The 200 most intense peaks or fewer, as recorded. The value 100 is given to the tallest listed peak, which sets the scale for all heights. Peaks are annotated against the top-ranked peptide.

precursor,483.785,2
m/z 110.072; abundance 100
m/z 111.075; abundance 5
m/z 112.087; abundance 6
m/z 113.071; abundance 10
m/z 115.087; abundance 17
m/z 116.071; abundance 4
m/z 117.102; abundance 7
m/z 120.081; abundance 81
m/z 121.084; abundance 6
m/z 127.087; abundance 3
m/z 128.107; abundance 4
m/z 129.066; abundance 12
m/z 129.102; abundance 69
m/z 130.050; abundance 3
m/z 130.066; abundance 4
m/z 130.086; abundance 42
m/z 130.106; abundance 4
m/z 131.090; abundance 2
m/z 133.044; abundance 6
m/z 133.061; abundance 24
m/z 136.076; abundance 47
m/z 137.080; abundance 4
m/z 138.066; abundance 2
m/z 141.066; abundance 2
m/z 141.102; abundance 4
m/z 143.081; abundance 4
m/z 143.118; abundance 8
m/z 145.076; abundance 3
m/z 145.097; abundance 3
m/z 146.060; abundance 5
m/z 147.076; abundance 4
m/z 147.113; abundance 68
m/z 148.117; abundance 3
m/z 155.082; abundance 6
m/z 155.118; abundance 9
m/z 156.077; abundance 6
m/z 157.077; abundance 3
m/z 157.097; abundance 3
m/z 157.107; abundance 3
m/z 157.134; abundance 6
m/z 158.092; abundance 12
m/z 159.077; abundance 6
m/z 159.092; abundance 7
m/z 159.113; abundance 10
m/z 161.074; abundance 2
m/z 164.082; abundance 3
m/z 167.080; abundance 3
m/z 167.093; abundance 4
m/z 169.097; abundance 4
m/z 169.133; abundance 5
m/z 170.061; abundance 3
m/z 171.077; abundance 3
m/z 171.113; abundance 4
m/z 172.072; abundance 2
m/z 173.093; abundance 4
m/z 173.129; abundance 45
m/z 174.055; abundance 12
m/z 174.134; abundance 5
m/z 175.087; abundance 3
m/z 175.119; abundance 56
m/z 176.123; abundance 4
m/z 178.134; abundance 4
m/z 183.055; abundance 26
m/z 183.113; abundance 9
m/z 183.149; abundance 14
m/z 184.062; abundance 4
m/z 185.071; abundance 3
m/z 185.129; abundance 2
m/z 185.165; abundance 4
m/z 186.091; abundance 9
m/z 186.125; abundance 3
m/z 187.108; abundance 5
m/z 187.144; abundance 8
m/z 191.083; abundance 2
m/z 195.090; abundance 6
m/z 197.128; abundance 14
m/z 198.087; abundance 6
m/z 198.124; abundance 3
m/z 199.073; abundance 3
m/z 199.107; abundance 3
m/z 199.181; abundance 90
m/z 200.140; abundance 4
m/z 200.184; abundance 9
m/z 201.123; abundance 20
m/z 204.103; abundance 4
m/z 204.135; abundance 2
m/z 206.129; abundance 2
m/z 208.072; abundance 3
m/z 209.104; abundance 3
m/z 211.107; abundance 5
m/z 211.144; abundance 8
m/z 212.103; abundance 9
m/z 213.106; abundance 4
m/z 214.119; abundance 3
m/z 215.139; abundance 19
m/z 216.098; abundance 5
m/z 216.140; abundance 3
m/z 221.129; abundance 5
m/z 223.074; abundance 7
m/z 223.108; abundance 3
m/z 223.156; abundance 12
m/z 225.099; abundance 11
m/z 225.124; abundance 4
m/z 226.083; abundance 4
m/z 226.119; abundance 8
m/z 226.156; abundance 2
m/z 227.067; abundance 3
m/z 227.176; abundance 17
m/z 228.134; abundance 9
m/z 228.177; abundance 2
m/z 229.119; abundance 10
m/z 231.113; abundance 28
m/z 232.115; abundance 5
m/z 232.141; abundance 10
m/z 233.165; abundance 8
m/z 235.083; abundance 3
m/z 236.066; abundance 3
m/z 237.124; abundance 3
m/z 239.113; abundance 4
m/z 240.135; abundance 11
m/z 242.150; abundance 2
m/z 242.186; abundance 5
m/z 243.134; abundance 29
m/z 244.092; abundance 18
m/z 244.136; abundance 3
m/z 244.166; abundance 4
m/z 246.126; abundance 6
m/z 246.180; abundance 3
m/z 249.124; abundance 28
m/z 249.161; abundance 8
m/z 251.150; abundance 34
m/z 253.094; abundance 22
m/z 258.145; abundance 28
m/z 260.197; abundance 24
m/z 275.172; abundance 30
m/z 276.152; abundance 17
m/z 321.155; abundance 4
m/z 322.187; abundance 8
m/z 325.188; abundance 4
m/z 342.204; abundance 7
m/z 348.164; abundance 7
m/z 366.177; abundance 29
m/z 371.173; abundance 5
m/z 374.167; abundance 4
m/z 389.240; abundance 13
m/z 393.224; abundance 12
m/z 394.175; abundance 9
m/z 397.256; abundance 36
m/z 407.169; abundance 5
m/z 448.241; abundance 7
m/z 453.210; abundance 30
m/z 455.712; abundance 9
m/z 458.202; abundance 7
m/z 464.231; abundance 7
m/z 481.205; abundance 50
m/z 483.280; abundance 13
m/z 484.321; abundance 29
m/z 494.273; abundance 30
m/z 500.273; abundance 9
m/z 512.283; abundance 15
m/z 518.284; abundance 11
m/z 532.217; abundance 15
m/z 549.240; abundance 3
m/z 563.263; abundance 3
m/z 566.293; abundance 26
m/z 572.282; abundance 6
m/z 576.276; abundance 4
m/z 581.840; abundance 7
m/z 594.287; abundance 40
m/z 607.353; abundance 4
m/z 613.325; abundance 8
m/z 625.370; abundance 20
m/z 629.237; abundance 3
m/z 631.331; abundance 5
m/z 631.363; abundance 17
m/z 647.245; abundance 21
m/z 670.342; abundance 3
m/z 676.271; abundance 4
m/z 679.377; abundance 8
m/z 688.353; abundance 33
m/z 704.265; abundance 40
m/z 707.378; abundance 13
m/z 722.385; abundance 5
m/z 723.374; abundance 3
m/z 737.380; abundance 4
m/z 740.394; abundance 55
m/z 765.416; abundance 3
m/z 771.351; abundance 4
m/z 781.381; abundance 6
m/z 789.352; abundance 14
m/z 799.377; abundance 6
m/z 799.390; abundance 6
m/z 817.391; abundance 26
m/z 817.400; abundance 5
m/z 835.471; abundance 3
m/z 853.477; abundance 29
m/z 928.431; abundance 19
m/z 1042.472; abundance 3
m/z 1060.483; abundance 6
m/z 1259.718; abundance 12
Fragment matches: y1 +K at 147.113, y2 +L at 260.197, y3 +H at 397.256, y4 +D at 512.283, y5 +I at 625.370, y6 +D at 740.394, y7 +L at 853.477, b2 +IL at 227.176, b3 +D at 342.204, b6 +IDH at 707.378, y1-H2O at 129.102, y1-NH3 at 130.086, y2-H2O at 242.186, y4-H2O at 494.273, y5-H2O at 607.353, y6-H2O at 722.385, y6-NH3 at 723.374, y7-H2O at 835.471, a2 at 199.181, a6 at 679.377, int IDH at 366.177, int DIDH at 481.205, immonium H at 110.072, immonium H isotope at 111.075, y1-NH3 isotope at 131.090, y1 isotope at 148.117, a2 isotope at 200.184, b2 isotope at 228.177
Proposed sequence: ILDIDHLK
How sure: high, 99%
Could also be: none
Modifications: none; Elemental formula: C44H75N11O13; Explained intensity: 31%; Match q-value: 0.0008

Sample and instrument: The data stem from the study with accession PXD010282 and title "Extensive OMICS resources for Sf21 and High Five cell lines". Species listed for the study: Spodoptera frugiperda and Trichoplusia ni. Conditions of this sample: strain: Sf21; material: cells; extract: tryptic peptides, high pH reversed-phase prefractionated; method: MaxQuant Andromeda peak list, HCD FTMS. Protease used: trypsin. Fragment peaks have been charge-reduced to 1+ wherever their charge could be determined.